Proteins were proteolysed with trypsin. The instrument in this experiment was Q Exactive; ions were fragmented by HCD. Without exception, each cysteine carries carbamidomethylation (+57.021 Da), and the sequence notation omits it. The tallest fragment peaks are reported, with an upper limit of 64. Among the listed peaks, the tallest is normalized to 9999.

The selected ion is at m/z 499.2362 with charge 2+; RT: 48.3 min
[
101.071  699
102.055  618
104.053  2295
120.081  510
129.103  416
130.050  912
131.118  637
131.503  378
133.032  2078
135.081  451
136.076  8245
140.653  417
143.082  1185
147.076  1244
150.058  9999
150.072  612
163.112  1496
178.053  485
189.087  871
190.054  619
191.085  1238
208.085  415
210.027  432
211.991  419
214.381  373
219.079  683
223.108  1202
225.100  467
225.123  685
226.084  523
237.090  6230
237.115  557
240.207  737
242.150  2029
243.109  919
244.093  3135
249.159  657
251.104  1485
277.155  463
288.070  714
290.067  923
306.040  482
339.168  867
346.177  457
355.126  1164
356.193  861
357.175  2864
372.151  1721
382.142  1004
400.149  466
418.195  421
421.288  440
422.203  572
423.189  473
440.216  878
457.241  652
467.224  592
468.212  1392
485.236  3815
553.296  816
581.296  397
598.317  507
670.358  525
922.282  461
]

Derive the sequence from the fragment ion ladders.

Since the precursor at m/z 499.2362 has charge 2+, its neutral mass is 996.458 Da.

y fragments, read from the C-terminus, starting with one water and one proton (19.018):
y1 150.058: +131.040 = M
y2 237.090: +87.032 = S
y3 400.149: +163.059 = Y
From the last y ion to the whole peptide (MH+): 597.32 = a stretch that the mass alone does not identify

From the N-terminus, the b series, with one proton (1.007) as its origin:
b2 242.150: +241.143 = a gap that could be L/I + Q
b3 356.193: +114.043 = N
b4 485.236: +129.043 = E
b5 598.317: +113.081 = L/I
Remaining mass between the last b ion and MH+ - H2O: 381.14 = a stretch that the mass alone does not identify

So far the sequence reads [241.143 Da]NELYSM, with masses in place of the unread parts. Read L as L or I.

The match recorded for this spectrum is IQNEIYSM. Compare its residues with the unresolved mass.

241.143 = IQ (calculated 241.143)
Total: 996.459 Da calculated, 996.458 Da from the precursor.

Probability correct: 0.99
What each peak is:
101.07	Q immonium
102.06	E immonium
104.05	M immonium
136.08	Y immonium
150.06	y(1)
219.08	y(2)-H2O
223.11	int(YS-CO)
225.12	b(2)-NH3
226.08	int(NE-H2O)
237.09	y(2)
242.15	b(2)
243.11	int(QN)
244.09	int(NE)
249.16	int(IY-CO)
251.10	int(YS)
277.16	int(IY)
339.17	b(3)-NH3
356.19	b(3)
357.18	int(NEI)
372.15	int(QNE)
382.14	y(3)-H2O
400.15	y(3)
457.24	a(4)
467.22	b(4)-H2O
468.21	b(4)-NH3
485.24	b(4)
581.30	b(5)-NH3
598.32	b(5)